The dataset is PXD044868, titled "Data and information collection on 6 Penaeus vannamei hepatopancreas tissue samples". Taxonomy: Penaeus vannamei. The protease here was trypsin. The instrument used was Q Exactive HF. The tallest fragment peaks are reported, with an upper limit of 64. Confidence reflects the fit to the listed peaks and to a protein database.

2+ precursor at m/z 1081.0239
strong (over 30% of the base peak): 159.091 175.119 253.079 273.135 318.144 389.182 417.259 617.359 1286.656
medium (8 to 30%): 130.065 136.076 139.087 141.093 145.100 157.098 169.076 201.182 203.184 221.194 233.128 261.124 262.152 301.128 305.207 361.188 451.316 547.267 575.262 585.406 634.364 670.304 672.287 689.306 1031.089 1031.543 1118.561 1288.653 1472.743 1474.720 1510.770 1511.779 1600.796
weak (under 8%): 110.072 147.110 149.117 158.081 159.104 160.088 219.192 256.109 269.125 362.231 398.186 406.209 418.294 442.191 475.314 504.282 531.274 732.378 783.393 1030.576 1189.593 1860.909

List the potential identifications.
NWPYGAWPASGEIDILESR
Confidence: firm, 99%

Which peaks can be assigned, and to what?
imm(Y) (136.076), imm(W) (159.091), y1 (175.119), y2 (262.152), a2 (273.135), b2 (301.128), PYG internal (318.144), PYGA internal (389.182), b3 (398.186), PASGE internal (442.191), y4 (504.282), PYGAW internal (575.262), y5 (617.359), b6-17 (672.287), b6 (689.306), y6 (732.378), y9 (1031.543), y10 (1118.561), y11 (1189.593), y12 (1286.656), y13 (1472.743), y15 (1600.796), y17 (1860.909)

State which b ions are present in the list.
b2, b3 and b6.

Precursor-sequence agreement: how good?
A theoretical m/z of 1081.0211 puts the error at +2.6 ppm.

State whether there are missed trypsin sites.
None present.

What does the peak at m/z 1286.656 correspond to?
m/z 1286.656, ion y12, the last 12 residues (PASGEIDILESR), charge 1+.